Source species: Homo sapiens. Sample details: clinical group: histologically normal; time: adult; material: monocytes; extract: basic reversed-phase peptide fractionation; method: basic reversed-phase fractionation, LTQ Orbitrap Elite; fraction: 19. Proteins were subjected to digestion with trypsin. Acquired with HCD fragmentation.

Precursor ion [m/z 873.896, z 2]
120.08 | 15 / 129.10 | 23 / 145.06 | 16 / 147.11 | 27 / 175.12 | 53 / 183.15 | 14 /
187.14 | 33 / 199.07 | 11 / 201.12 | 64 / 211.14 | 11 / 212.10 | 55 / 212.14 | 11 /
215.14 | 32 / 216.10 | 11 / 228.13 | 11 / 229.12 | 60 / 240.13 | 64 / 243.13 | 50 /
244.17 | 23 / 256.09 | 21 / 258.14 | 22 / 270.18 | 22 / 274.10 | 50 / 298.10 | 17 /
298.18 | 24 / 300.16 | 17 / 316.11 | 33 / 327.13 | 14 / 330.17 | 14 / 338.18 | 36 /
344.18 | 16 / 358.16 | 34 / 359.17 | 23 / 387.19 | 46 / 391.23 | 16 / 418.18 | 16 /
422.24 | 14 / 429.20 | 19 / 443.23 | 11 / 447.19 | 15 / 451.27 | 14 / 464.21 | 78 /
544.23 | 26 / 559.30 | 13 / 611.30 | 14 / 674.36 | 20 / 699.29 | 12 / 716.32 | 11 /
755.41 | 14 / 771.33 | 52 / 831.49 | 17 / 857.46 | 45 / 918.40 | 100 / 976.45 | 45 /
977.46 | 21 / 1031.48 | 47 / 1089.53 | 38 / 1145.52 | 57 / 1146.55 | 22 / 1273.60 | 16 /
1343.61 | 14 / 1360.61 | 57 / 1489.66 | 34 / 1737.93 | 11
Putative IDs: {"[Carbamyl]-TLESQNLFC[Carbamidomethyl]C[Carbamidomethyl]LYR": "90%"}
Mods: carbamylation on the N-terminus, carbamidomethylation on C9 and carbamidomethylation on C10
Molecular formula: C74H115N21O24S2
Share of listed intensity explained: 37%
Bond coverage: 11 of 12
From protein: Protein VAC14 homolog (VAC14, Q08AM6)
Protein positions: 611-623
Organism: Homo sapiens
Fragment ions: {"120.08": "immonium F", "145.06": "b1", "175.12": "y1", "240.13": "b2-H2O", "258.14": "b2", "330.17": "internal-LES", "338.18": "y2", "387.19": "b3", "443.23": "internal-SQNL", "451.27": "y3", "611.30": "y4", "699.29": "b6-NH3", "716.32": "b6", "771.33": "y5", "918.40": "y6", "1031.48": "y7", "1145.52": "y8", "1360.61": "y10", "1489.66": "y11"}